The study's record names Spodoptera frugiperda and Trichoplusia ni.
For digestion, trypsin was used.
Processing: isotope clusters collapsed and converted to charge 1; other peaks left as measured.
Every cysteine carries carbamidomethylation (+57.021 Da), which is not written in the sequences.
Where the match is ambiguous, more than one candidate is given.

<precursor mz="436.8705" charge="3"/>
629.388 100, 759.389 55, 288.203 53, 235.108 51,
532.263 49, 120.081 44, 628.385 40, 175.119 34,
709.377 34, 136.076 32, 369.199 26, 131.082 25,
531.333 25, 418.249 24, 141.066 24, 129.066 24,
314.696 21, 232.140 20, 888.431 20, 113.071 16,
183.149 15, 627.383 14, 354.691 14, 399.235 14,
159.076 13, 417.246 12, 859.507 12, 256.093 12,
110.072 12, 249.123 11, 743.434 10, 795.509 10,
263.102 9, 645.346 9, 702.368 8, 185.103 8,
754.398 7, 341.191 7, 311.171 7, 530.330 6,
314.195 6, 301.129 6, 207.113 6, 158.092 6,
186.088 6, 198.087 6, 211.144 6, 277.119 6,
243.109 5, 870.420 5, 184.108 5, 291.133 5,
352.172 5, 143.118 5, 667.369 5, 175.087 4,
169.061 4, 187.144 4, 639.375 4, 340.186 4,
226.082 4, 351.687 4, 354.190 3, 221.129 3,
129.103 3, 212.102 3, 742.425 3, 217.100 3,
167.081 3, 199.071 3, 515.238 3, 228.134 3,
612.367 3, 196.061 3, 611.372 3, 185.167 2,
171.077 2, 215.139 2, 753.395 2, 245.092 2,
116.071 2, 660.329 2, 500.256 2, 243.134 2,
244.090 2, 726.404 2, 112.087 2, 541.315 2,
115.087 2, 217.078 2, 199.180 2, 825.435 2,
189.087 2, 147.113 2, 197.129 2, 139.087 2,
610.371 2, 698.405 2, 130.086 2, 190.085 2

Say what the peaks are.
* 175.12 = y1 +R
* 232.14 = y2 +G
* 369.20 = y3 +H
* 185.10 = y3^2
* 532.26 = y4 +Y
* 645.35 = y5 +I
* 702.37 = y6 +G
* 351.69 = y6^2
* 759.39 = y7 +G
* 888.43 = y8 +E
* 159.08 = b2 +GT
* 158.09 = y1-17
* 352.17 = y3-17
* 515.24 = y4-17
* 870.42 = y8-18
* 141.07 = b2-18
* 256.09 = b3-18
* 131.08 = a2
* 228.13 = internal GGI
* 110.07 = imm. H
* 112.09 = imm. R-17
* 120.08 = imm. F
* 136.08 = imm. Y

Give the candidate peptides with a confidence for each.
{"GTDFEGGIYHGR": "almost certain, 99%"}

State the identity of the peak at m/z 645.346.
The m/z 645.346 peak is y5, meaning the last 5 residues (IYHGR), charge 1+.

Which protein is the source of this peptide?
SFRICE_007852 (LOC118275427, A0A2H1WTB4, Spodoptera frugiperda), residues 53 to 64 (shared; other genes: 1).

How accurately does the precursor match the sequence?
With a calculated m/z of 436.8704, the error comes to +0.2 ppm.

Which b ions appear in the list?
b2.